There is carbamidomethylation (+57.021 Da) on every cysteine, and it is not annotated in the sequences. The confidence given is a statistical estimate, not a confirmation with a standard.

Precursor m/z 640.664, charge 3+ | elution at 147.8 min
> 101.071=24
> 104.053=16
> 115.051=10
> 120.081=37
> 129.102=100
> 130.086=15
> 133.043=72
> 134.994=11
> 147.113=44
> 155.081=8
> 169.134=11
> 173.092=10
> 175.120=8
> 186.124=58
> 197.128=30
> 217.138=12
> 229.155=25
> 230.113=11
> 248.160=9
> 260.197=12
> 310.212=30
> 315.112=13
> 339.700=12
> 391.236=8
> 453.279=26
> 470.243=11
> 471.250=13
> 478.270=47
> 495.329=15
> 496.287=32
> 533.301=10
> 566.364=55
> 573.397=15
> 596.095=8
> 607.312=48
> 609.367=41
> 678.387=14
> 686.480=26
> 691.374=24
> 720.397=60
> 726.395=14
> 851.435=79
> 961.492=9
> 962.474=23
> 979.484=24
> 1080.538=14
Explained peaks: 147.113 y(1) +K, 260.197 y(2) +I, 391.236 y(3) +M, 478.270 y(4) +S, 607.312 y(5) +E, 720.397 y(6) +L, 851.435 y(7) +M, 979.484 y(8) +Q, 1080.538 y(9) +T, 115.051 b(1) +(carb)-A, 496.287 b(5), 609.367 b(6) +I, 471.250 b(9)++ +CAT, 129.102 y(1)-H2O, 130.086 y(1)-NH3, 961.492 y(8)-H2O, 962.474 y(8)-NH3, 155.081 int(AT-H2O), 169.134 int(PV-CO), 173.092 int(AT), 186.124 int(GK), 197.128 int(PV), 230.113 int(TQ), 310.212 int(PVI), 470.243 int(PVIC), 101.071 imm Q, 104.053 imm M, 133.043 imm C(cam)
Candidates, best first:
- (carb)-AGKPVICATQMLESMIK - weak, 50%

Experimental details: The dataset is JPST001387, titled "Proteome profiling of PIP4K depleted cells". The biological source of the sample is Homo sapiens. Recorded for this sample: strain: U2OS; material: cells. The protease here was trypsin. Tandem mass spectra were obtained on Q Exactive.